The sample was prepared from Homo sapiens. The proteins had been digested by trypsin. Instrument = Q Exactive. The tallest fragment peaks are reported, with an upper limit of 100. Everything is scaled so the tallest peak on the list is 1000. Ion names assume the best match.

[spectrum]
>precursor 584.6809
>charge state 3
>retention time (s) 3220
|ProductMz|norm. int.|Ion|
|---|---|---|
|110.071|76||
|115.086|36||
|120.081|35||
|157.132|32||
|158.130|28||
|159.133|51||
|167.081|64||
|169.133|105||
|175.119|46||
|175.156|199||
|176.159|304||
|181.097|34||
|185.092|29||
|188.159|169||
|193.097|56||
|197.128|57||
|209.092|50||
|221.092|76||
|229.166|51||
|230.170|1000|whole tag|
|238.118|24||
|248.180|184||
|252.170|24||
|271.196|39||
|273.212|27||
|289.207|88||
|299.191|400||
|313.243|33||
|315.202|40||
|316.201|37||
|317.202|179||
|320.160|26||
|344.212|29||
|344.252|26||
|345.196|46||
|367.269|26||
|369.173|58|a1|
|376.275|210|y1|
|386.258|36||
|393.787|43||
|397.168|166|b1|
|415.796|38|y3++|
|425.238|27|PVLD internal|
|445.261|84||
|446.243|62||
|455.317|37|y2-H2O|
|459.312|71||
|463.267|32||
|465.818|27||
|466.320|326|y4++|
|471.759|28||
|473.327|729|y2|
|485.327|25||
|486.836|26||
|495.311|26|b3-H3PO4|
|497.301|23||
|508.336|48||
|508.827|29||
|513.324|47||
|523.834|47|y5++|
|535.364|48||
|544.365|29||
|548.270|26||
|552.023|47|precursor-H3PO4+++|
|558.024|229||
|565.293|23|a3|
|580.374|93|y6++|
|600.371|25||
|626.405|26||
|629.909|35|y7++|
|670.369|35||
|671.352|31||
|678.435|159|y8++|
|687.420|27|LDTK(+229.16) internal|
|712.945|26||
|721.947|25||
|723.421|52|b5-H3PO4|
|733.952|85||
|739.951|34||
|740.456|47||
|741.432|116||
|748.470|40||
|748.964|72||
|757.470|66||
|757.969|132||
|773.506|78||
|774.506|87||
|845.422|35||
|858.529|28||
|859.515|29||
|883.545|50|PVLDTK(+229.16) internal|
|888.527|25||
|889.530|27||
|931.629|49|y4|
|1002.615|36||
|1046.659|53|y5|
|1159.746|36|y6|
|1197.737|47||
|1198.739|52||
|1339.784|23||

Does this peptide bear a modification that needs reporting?
Yes. Mods: a TMT 6/10/11-plex tag on the N-terminus, phosphorylation on S1, a TMT 6/10/11-plex tag on K7 and a TMT 6/10/11-plex tag on K9.

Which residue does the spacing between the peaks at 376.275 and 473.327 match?
It works out to 97.052, which fits proline (P) (residue mass 97.053).

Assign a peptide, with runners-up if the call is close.
(+229.16)-S(+79.97)PVLDTK(+229.16)PK(+229.16) 99%

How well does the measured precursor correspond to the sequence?
By calculation the m/z is 584.6807, which means an error of +0.3 ppm.

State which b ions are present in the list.
b1.

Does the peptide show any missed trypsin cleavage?
No site was missed.

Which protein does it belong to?
Chloride channel CLIC-like protein 1 (CLCC1, Q96S66), residues 464 to 472.